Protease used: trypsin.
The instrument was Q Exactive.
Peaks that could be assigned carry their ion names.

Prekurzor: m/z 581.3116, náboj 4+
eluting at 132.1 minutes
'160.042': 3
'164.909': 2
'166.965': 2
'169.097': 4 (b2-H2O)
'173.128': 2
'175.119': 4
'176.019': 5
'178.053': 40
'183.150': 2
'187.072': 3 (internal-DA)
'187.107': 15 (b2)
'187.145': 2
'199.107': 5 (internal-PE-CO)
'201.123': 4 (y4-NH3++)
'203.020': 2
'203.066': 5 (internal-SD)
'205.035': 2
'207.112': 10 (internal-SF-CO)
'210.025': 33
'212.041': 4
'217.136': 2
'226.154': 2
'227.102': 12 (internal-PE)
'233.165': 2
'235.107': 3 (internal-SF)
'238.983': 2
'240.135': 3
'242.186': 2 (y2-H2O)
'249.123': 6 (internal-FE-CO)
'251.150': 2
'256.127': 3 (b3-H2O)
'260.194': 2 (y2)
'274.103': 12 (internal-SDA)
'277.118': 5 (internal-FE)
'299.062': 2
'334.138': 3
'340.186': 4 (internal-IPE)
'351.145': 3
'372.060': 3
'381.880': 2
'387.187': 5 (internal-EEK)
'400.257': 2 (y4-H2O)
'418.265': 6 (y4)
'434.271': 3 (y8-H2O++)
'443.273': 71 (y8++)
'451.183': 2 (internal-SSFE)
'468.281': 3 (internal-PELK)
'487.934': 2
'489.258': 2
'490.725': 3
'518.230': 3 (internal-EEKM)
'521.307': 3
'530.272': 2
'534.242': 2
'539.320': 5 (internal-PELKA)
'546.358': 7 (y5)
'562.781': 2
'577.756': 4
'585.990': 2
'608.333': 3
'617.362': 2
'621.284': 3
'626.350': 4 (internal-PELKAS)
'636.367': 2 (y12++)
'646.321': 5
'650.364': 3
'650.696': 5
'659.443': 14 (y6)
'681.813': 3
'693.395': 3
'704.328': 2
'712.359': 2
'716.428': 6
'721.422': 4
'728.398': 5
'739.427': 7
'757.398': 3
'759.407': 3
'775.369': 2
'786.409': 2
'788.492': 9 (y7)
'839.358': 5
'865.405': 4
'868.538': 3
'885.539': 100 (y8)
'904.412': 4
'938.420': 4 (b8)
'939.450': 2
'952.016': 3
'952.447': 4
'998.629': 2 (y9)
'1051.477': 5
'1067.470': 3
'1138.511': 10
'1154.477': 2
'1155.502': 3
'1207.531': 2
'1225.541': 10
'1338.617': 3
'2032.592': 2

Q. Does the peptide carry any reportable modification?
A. Modifications to report: none.

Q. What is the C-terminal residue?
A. Lysine (K).

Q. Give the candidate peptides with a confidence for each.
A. VSSFEEKMISDAIPELKASIK
Confidence: 99%

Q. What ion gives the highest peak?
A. Identity of m/z 885.539: y8 - the last 8 residues (PELKASIK), charge 1+.

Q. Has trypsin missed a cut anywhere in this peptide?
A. The chain stayed uncut after K7 and K17, which makes 2.

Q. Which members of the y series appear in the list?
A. y2, y4, y5, y6, y7, y8, y9 and y12.